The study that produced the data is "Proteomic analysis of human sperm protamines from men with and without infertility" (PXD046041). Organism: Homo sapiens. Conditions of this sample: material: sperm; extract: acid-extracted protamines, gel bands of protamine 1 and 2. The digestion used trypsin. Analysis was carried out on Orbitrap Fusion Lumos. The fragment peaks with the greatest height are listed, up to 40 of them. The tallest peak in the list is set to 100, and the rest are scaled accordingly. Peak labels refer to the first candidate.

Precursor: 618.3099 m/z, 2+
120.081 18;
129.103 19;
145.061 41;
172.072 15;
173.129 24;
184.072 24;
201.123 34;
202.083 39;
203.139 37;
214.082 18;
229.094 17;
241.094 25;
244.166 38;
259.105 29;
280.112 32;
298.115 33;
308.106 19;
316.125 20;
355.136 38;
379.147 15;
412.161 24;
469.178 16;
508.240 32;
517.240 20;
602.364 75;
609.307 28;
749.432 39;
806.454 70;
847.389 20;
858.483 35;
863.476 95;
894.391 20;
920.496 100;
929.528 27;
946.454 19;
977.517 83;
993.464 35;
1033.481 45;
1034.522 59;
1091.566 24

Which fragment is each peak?
203.139 y2; 602.364 y6; 749.432 y7; 806.454 y8; 863.476 y9; 920.496 y10; 977.517 y11; 1091.566 y13; 145.061 b2; 202.083 b3; 259.105 b4; 316.125 b5; 847.389 b11; 946.454 b12; 1033.481 b13; 517.240 b13++; 184.072 b3-H2O; 241.094 b4-H2O; 298.115 b5-H2O; 355.136 b6-H2O; 412.161 b7-H2O; 469.178 b8-H2O; 508.240 b13-H2O++; 609.307 p-H2O++; 172.072 GGG internal; 173.129 SL-CO internal; 201.123 SL internal; 229.094 GGGG internal; 120.081 immonium F

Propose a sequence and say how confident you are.
1. SGGGGGGGFGRVSLA (very strong)

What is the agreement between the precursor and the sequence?
The calculated value is m/z 618.3100, and the resulting error is -0.2 ppm.